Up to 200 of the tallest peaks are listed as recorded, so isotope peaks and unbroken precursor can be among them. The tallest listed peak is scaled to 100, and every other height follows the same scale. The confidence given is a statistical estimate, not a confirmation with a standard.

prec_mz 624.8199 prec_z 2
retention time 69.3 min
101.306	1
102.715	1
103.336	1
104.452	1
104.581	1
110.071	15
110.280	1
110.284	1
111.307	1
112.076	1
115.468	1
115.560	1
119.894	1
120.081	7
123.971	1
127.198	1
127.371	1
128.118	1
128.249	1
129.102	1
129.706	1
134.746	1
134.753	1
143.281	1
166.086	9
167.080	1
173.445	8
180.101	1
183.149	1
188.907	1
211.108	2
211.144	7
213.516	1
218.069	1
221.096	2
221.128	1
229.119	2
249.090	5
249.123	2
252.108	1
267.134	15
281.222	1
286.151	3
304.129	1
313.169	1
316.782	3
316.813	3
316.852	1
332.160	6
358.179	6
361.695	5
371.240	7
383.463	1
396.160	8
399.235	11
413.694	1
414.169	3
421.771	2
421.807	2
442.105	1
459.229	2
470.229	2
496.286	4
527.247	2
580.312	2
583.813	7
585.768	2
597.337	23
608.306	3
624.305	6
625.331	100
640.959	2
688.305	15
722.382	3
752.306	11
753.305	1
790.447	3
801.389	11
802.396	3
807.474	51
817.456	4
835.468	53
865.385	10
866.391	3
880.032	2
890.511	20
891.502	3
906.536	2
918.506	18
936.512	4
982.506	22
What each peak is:
m/z 835.47: b7
m/z 807.47: a7
m/z 982.51: b8
m/z 918.51: b8-CH4SO
m/z 267.13: y2
m/z 399.24: b3
m/z 166.09: y1
m/z 396.16: y3-H2O
m/z 120.08: imm. F
m/z 371.24: a3
m/z 358.18: PLM[+15.9949] internal
m/z 361.70: b6++
m/z 496.29: b4
m/z 817.46: b7-H2O
m/z 608.31: b5-NH3
m/z 286.15: b2
m/z 722.38: b6
m/z 414.17: y3
m/z 249.12: y2-H2O
m/z 459.23: PLM[+15.9949]T internal
m/z 313.17: b5++
Peptide call: RELPEPLM[+15.9949]TF (almost certain)
Mods: oxidation on M8; Chemical formula: C56H89N13O17S; Share of listed intensity explained: 43%; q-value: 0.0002; Measured neutral mass: 1247.625 Da; Order taken from the database: R1-E2

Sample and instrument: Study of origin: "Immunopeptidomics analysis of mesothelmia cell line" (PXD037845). The biological material was derived from Homo sapiens. No enzymatic digestion preceded the measurement of these peptides. These spectra were measured on Orbitrap Fusion.